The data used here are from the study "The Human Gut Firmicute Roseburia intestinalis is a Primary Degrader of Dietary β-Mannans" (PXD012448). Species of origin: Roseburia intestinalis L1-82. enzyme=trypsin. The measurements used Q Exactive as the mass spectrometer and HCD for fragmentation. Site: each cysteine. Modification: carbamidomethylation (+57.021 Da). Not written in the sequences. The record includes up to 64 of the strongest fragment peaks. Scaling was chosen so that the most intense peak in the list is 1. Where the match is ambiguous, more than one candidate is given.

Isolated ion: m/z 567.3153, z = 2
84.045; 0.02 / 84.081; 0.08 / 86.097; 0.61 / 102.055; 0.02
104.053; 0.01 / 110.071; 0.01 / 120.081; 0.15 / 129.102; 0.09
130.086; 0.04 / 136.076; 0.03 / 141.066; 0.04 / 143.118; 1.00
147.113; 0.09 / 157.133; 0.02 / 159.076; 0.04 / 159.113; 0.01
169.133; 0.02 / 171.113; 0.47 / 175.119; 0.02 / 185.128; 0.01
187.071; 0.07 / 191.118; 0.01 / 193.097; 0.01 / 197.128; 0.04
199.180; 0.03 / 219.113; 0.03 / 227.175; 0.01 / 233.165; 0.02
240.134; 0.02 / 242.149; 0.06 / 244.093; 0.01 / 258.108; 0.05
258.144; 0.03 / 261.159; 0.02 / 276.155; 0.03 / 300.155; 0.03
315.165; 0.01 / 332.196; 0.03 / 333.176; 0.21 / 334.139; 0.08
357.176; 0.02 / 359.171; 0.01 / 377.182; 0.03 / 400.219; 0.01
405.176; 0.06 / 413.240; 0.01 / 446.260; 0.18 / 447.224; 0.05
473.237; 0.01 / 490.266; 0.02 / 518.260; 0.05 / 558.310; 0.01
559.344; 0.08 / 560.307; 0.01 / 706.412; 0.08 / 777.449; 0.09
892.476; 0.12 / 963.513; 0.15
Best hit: GLADAFIIGEK
ID confidence: 99%
Modifications: none
Monoisotopic mass: 1132.6128 Da
Precursor mass error: +2.8 ppm
Bond coverage: 9 of 10
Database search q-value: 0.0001
Protein's organism: Roseburia intestinalis
Measured neutral mass: 1132.616 Da
Order not fixed by the main ion series: G1-L2
What each peak is:
a_2 143.12
imm L/I 86.10
b_2 171.11
y_3 333.18
y_4 446.26
y_9 963.51
imm F 120.08
y_8 892.48
y_7 777.45
y_1-H2O 129.10
y_1 147.11
y_6 706.41
y_5 559.34
int(DAF) 334.14
imm K-NH3 84.08
int(AD) 187.07
int(ADAF) 405.18
b_3 242.15
int(ADA) 258.11
int(DAFI) 447.22
y_1-NH3 130.09
int(AD-CO) 159.08
int(AF) 219.11
int(LAD) 300.16
int(AFI) 332.20
y_2 276.16
y_2-H2O 258.14
int(II-CO) 199.18
b_4 357.18
int(FI) 261.16
imm E-H2O 84.05
int(FI-CO) 233.17
int(LA-CO) 157.13
imm E 102.06
int(AF-CO) 191.12
int(II) 227.18
int(LA) 185.13
precursor-H2O^2 558.31
int(IIGE) 413.24
y_3-H2O 315.17